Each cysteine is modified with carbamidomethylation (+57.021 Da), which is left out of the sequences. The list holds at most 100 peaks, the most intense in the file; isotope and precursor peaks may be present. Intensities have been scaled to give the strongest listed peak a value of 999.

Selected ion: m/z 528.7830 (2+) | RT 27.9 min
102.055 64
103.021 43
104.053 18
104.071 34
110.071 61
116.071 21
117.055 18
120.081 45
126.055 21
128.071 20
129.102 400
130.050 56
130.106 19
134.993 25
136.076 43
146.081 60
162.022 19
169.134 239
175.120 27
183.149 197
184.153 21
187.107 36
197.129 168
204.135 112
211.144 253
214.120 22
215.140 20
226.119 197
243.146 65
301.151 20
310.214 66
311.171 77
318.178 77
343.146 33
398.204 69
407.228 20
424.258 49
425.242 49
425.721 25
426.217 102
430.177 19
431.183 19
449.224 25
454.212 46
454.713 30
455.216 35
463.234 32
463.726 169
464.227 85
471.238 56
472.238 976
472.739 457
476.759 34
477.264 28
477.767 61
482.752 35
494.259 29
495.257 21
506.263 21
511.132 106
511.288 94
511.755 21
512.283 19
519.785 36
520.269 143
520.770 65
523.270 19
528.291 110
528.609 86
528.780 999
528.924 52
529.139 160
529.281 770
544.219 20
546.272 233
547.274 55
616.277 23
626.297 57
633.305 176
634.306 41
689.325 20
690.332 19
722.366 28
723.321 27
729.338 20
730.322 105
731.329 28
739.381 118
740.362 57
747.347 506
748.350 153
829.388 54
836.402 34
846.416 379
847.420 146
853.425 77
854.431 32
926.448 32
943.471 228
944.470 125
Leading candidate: LPVNSPMNKG [secure]
Formula: C45H77N13O14S
Precursor error: +7.6 ppm
Explained intensity: 77%
Bonds covered: 7 of 9
From protein: Chromogranin-A (CHGA, P10645)
Taxon: Homo sapiens
Precursor neutral mass: 1055.551 Da
Order not fixed by the main ion series: P6-M7, K9-G10
Fragment annotation: 204.135 = y2; 318.178 = y3; 546.272 = y5; 633.305 = y6; 747.347 = y7; 846.416 = y8; 943.471 = y9; 472.238 = y9^2+; 211.144 = b2; 310.214 = b3; 424.258 = b4; 511.288 = b5; 739.381 = b7; 853.425 = b8; 187.107 = y2-17; 301.151 = y3-17; 616.277 = y6-17; 729.338 = y7-18; 730.322 = y7-17; 829.388 = y8-17; 926.448 = y9-17; 463.234 = y9-18^2+; 463.726 = y9-17^2+; 407.228 = b4-17; 494.259 = b5-17; 836.402 = b8-17; 482.752 = b9-17^2+; 183.149 = a2; 520.269 = parent-17^2+; 528.780 = parent^2+; 169.134 = int(PV-28); 197.129 = int(PV); 214.120 = int(VN); 243.146 = int(NK); 311.171 = int(PVN); 343.146 = int(PMN); 398.204 = int(PVNS); 430.177 = int(NSPM); 471.238 = int(PMNK); 495.257 = int(PVNSP); 626.297 = int(PVNSPM); 104.053 = immonium M; 184.153 = a2 isotope; 464.227 = y9-17^2+ isotope; 472.739 = y9^2+ isotope; 520.770 = parent-17^2+ isotope; 529.281 = parent^2+ isotope; 547.274 = y5 isotope; 634.306 = y6 isotope; 731.329 = y7-17 isotope; 748.350 = y7 isotope; 847.420 = y8 isotope; 854.431 = b8 isotope; 944.470 = y9 isotope

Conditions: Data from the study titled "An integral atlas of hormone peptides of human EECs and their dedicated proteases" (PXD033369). Organism: Homo sapiens. Experimental condition: genotype: wild type. No protease digestion was performed before the peptides were measured. Spectrometer: Orbitrap Exploris 480.